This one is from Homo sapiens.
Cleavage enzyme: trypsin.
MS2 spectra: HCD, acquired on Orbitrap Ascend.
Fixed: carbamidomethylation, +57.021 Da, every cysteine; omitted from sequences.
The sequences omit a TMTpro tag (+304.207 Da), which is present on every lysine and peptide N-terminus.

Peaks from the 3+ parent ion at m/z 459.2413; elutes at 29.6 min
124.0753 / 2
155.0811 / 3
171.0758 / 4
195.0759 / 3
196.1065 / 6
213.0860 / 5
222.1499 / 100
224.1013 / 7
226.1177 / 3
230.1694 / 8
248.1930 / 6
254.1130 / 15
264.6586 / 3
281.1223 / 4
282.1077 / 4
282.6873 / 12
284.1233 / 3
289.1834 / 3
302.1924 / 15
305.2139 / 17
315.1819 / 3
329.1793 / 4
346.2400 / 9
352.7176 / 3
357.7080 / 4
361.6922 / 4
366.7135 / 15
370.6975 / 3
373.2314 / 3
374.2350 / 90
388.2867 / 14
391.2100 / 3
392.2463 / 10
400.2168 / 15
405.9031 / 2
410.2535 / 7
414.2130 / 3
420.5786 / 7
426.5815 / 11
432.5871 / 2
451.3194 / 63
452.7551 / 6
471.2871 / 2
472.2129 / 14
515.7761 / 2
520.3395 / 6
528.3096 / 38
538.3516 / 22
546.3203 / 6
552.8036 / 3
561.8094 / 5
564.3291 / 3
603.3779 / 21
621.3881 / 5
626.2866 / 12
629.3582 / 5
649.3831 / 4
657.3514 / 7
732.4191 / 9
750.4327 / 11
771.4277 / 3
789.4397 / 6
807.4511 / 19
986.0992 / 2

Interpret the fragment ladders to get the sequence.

With a charge of 3+, the precursor at m/z 459.2413 amounts to 1374.702 Da as a neutral molecule.

y-ion ladder, read starting at the C-terminus, from H2O plus a proton (19.018):
y1 451.3194: +432.3016 = K(+304.21)
y2 538.3516: +87.0322 = S
y4 750.4327: +212.0811 = a gap that could be D + P
y5 807.4511: +57.0184 = G
Taking the last y ion from MH+ leaves 568.26 = an open gap

b series | from N-terminus | start H+ (1.007):
b1 472.2129: +471.2056 = S(+79.97) with the terminal +304.21
b3 626.2866: +154.0737 = a gap that could be G + P

Across the two ladders, b 472.2129 to the complement of y 807.4511: 97.05 = P

Reading, N- to C-terminus: S[Phospho]PG{212.0811}SK (unresolved stretches are given as masses).

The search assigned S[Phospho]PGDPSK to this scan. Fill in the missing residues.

212.0811 = DP (calculated 212.080)
Peptide mass: 1374.704 Da (calculated).

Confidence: 0.85
Runners-up: S[Phospho]PGPDSK, 0.15
Peak assignments (first sequence): {"305.2139": "cleaved tag", "366.7135": "y4-H2O++", "426.5815": "precursor-H3PO4+++", "451.3194": "y1", "452.7551": "y6++", "471.2871": "b2-H3PO4", "472.2129": "b1", "520.3395": "y2-H2O", "528.3096": "b3-H3PO4", "538.3516": "y2", "626.2866": "b3", "732.4191": "y4-H2O", "750.4327": "y4", "789.4397": "y5-H2O", "807.4511": "y5"}